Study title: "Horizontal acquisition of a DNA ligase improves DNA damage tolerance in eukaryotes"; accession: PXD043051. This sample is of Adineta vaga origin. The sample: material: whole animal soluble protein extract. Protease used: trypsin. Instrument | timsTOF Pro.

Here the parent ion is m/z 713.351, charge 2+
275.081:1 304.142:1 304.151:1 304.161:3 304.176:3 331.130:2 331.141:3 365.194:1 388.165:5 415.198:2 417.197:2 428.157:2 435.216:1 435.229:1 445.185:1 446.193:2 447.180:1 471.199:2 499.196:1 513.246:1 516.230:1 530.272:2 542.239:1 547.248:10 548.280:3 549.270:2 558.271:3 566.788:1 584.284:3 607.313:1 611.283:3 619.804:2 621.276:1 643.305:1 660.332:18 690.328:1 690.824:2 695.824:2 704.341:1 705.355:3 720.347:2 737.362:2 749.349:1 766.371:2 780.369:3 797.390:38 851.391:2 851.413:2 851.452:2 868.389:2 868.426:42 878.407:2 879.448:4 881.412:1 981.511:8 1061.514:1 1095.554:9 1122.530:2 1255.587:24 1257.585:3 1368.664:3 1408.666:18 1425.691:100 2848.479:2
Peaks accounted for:
304.161  y(2)
547.248  y(4)
660.332  y(5)
797.390  y(6)
868.426  y(7)
981.511  y(8)
1095.554  y(9)
548.280  y(9)²⁺
1255.587  y(10)
1368.664  y(11)
331.141  b(3)
445.185  b(4)
558.271  b(5)
766.371  b(7)
879.448  b(8)
1122.530  b(10)
415.198  y(3)-H2O
643.305  y(5)-NH3
780.369  y(6)-NH3
851.391  y(7)-NH3
428.157  b(4)-NH3
749.349  b(7)-NH3
530.272  a(5)
851.452  a(8)
704.341  precursor-H2O²⁺
1425.691  precursor
275.081  int(C[Carbamidomethyl]N)
365.194  int(HLN)
388.165  int(LC[Carbamidomethyl]N)
What it could be:
1) GLC[Carbamidomethyl]NLAHLNEER | very high, 99%
PTMs: carbamidomethylation on C3 | Molecular formula: C58H96N20O20S | Monoisotopic mass: 1424.6830 Da | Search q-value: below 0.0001 | Order not fixed by the main ion series: N9-E10, E11-R12